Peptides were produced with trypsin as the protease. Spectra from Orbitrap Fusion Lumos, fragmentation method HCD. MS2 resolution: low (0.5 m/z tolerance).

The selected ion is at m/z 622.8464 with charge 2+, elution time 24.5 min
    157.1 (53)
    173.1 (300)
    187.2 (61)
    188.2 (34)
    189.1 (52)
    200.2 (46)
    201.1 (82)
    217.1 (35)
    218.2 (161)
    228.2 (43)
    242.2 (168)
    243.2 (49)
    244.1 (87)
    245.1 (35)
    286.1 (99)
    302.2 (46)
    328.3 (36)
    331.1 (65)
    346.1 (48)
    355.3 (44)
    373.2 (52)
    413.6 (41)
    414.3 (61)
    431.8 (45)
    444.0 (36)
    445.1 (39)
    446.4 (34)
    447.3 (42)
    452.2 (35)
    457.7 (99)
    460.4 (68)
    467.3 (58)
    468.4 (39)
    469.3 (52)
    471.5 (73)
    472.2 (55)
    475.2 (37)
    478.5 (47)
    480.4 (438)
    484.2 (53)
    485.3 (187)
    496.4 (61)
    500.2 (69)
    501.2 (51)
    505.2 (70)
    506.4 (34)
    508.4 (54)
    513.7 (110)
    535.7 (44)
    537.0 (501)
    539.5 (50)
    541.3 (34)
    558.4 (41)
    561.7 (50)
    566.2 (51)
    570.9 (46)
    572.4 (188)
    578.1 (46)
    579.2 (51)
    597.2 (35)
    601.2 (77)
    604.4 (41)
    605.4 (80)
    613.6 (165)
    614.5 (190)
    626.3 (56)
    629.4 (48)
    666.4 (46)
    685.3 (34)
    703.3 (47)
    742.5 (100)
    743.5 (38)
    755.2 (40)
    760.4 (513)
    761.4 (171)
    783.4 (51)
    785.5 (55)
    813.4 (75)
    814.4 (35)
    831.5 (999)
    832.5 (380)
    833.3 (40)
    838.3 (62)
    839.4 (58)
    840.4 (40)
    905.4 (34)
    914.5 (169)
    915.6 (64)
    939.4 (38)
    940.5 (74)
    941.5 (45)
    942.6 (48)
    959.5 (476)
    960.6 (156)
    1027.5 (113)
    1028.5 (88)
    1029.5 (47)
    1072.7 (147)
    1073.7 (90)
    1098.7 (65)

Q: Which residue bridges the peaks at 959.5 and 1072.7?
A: The peaks are 113.2 apart, matching leucine or isoleucine (L/I) with residue mass 113.1.

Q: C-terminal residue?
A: K, lysine.

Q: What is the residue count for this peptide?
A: It has 12 residues.

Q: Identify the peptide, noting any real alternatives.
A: TALKAGNEELAK
P(correct): 99%
Lower-ranked matches: none

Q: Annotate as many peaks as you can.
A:
* 173.1 = b2
* 200.2 = y2-H2O
* 201.1 = y2-NH3
* 218.2 = y2
* 286.1 = b3
* 414.3 = b4
* 457.7 = b9^2
* 460.4 = y4
* 467.3 = b5-H2O
* 480.4 = y9^2
* 485.3 = b5
* 537.0 = y10^2
* 572.4 = y11^2
* 613.6 = precursor-H2O^2
* 685.3 = y6-H2O
* 703.3 = y6
* 760.4 = y7
* 761.4 = y7 iso1
* 785.5 = b8
* 813.4 = y8-H2O
* 831.5 = y8
* 832.5 = y8 iso1
* 914.5 = b9
* 915.6 = b9 iso1
* 959.5 = y9
* 960.6 = y9 iso1
* 1027.5 = b10
* 1028.5 = b10 iso1
* 1072.7 = y10
* 1073.7 = y10 iso1

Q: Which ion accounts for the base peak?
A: The annotation at m/z 831.5 is y8, which stands for the last 8 residues (AGNEELAK), charge 1+.

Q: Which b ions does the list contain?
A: b2, b3, b4, b5, b8, b9 and b10.

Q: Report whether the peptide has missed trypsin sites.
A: Missed cleavage count: 1; located after K4.